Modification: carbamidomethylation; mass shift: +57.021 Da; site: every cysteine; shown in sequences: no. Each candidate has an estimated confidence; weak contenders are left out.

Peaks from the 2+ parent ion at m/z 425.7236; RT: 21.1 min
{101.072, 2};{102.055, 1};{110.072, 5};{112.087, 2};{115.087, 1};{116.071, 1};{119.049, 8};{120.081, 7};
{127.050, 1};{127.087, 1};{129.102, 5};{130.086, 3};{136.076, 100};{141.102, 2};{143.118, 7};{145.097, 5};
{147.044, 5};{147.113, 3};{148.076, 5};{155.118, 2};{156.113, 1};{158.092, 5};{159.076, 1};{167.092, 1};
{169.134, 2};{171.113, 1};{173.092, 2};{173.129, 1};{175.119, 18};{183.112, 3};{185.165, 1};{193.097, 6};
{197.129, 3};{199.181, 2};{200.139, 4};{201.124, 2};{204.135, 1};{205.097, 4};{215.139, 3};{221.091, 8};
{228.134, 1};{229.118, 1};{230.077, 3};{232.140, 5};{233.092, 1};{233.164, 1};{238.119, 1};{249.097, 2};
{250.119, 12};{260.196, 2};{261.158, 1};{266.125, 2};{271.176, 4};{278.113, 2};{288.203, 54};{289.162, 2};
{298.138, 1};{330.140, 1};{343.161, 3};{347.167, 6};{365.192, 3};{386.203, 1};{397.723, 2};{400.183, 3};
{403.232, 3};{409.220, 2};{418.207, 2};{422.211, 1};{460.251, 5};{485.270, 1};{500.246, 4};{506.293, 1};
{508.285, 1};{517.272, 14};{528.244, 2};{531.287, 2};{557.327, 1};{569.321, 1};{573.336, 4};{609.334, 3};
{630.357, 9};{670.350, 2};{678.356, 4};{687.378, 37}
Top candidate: YGINDLR (very strong, 99%)
Mods: none | Elemental formula: C37H59N11O12 | Theoretical neutral mass: 849.4345 Da | Error: -2.1 ppm | Bonds covered: 6 of 6 | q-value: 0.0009 | Measured neutral mass: 849.433 Da
Peak labels: 112.087 = immonium R-17, 136.076 = immonium Y, 143.118 = internal GI-28, 158.092 = y1-17, 171.113 = internal GI, 175.119 = y1, 193.097 = a2, 200.139 = internal IN-28, 201.124 = internal DL-28, 221.091 = b2, 228.134 = internal IN, 229.118 = internal DL, 230.077 = internal ND, 271.176 = y2-17, 288.203 = y2, 343.161 = internal IND, 386.203 = y3-17, 400.183 = internal GIND, 403.232 = y3, 500.246 = y4-17, 517.272 = y4, 630.357 = y5, 670.350 = y6-17, 687.378 = y6

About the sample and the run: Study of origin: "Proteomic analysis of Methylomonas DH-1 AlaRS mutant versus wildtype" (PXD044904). The sample was obtained from Methylomonas sp. Experimental condition: strain: DH-1; material: cells; medium: nitrate mineral salts medium with 20% methane. The proteins had been digested by trypsin. The fragmentation method was HCD, and the measurements were made on Q Exactive Plus.